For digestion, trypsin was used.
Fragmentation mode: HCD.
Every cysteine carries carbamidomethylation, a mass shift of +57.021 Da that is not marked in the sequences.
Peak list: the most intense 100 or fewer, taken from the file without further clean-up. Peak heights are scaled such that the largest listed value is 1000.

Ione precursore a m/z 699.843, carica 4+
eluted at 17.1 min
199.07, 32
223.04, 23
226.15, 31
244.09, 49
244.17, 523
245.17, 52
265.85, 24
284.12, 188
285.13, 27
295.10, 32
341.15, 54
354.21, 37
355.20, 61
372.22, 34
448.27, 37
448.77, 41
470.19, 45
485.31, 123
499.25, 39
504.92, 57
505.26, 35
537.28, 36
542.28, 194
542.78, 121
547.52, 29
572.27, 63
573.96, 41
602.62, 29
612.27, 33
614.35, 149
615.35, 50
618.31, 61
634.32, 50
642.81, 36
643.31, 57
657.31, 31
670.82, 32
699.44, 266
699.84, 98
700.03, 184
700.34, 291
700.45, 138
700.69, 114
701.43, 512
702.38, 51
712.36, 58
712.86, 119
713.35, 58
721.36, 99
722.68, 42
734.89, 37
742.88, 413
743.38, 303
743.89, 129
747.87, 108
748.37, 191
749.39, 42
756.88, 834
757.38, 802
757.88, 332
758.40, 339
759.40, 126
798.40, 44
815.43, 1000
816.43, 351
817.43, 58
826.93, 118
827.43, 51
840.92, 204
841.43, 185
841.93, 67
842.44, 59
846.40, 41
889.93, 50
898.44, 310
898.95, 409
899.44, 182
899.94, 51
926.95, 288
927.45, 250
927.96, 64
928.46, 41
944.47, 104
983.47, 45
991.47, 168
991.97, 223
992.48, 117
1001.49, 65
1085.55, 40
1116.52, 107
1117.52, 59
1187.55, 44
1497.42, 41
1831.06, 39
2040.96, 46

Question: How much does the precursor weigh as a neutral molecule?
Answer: By the relation M = (m/z − 1.00728) × 4, M is 2795.343 Da.

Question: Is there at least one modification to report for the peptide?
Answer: None.

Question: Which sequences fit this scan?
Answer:
- NKRPRKDENESSAPADGEGGSELQPK, probability 99%

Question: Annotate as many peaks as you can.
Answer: y(2)-H2O+ at 226.15; internal-EN at 244.09; y(2)+ at 244.17; y(2)+ isotope at 245.17; internal-PAD at 284.12; internal-PAD isotope at 285.13; internal-PADG at 341.15; y(3)-H2O+ at 354.21; y(3)-NH3+ at 355.20; y(3)+ at 372.22; b(7)++ at 448.27; b(7)++ isotope at 448.77; internal-PADGE at 470.19; y(4)+ at 485.31; b(13)+++ at 504.92; b(13)+++ isotope at 505.26; b(14)+++ at 537.28; y(5)+ at 614.35; y(5)+ isotope at 615.35; b(17)+++ at 618.31; y(13)++ at 642.81; parent++++ at 699.84; b(12)-H2O++ at 712.36; b(12)-NH3++ at 712.86; b(12)++ at 721.36; b(13)-H2O++ at 747.87; b(13)-NH3++ at 748.37; b(13)++ at 756.88; b(13)++ isotope at 757.38; b(13)++ 2nd isotope at 757.88; y(7)+ at 758.40; y(7)+ isotope at 759.40; y(8)-NH3+ at 798.40; y(8)+ at 815.43; y(8)+ isotope at 816.43; y(8)+ 2nd isotope at 817.43; b(15)++ at 840.92; b(15)++ isotope at 841.43; b(15)++ 2nd isotope at 841.93; b(15)++ 3rd isotope at 842.44; b(16)-NH3++ at 889.93; b(16)++ at 898.44; b(16)++ isotope at 898.95; b(16)++ 2nd isotope at 899.44; b(16)++ 3rd isotope at 899.94; b(17)++ at 926.95; b(17)++ isotope at 927.45; b(17)++ 2nd isotope at 927.96; b(17)++ 3rd isotope at 928.46; y(9)+ at 944.47; y(10)-H2O+ at 983.47; b(18)++ at 991.47; b(18)++ isotope at 991.97; b(18)++ 2nd isotope at 992.48; y(10)+ at 1001.49; y(11)+ at 1116.52; y(11)+ isotope at 1117.52; y(12)+ at 1187.55

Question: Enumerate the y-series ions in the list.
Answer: y2, y3, y4, y5, y7, y8, y9, y10, y11, y12 and y13.

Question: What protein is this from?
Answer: Telomeric repeat-binding factor 2 (TERF2, Q15554), residues 370 to 395.

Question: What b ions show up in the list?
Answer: b7, b12, b13, b14, b15, b16, b17 and b18.

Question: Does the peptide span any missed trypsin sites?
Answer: 3 (after K2, R5 and K6).